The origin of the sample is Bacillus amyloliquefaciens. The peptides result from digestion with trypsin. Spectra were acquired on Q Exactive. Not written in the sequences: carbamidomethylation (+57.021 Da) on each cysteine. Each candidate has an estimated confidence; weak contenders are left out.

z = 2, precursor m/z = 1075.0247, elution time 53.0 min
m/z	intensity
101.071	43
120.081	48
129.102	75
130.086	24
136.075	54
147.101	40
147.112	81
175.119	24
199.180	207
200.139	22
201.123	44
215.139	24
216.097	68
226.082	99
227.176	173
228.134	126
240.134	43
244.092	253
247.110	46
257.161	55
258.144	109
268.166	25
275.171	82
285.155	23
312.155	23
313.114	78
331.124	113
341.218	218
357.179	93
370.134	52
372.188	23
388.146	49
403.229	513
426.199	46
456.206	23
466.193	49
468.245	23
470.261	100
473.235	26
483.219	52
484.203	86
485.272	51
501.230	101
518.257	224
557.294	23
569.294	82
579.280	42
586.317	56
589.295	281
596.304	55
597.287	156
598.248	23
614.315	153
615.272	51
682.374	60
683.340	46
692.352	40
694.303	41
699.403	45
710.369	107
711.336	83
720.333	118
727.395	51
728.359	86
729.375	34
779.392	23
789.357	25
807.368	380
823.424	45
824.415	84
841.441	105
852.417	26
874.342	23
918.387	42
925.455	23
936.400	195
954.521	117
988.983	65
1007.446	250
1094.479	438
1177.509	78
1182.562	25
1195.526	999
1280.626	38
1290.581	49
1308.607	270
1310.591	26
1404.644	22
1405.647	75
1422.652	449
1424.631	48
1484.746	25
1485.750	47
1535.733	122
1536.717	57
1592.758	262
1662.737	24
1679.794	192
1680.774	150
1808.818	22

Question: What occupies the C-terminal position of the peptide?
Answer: Residue: lysine (K).

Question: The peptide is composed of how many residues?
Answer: Residue count: 21.

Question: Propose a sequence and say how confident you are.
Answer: ILNESGLNITSAESMADGAQK - 0.99

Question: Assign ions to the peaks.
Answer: 101.07 = imm(Q), 129.10 = y1-H2O, 130.09 = y1-NH3, 147.11 = y1, 199.18 = a2, 200.14 = internal LN-CO, 215.14 = internal IT, 216.10 = internal NE-CO, 226.08 = internal NE-H2O, 227.18 = b2, 228.13 = internal LN, 244.09 = internal NE, 257.16 = y2-H2O, 258.14 = y2-NH3, 275.17 = y2, 285.16 = internal GLN, 313.11 = internal NES-H2O, 331.12 = internal NES, 341.22 = b3, 357.18 = internal LNE, 372.19 = internal SGLN, 388.15 = internal NESG, 403.23 = y4, 470.26 = b4, 501.23 = y5-NH3, 518.26 = y5, 557.29 = b5, 586.32 = a6, 589.30 = y6, 596.30 = b6-H2O, 597.29 = b6-NH3, 614.32 = b6, 699.40 = a7, 710.37 = b7-NH3, 720.33 = y7, 727.40 = b7, 789.36 = y8-H2O, 807.37 = y8, 823.42 = b8-H2O, 824.42 = b8-NH3, 841.44 = b8, 936.40 = y9, 954.52 = b9, 1007.45 = y10, 1094.48 = y11, 1177.51 = y12-H2O, 1195.53 = y12, 1308.61 = y13, 1404.64 = y14-H2O, 1422.65 = y14, 1535.73 = y15, 1592.76 = y16, 1679.79 = y17, 1808.82 = y18

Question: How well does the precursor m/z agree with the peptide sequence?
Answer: Error in ppm: -0.9 (calculated m/z 1075.0257).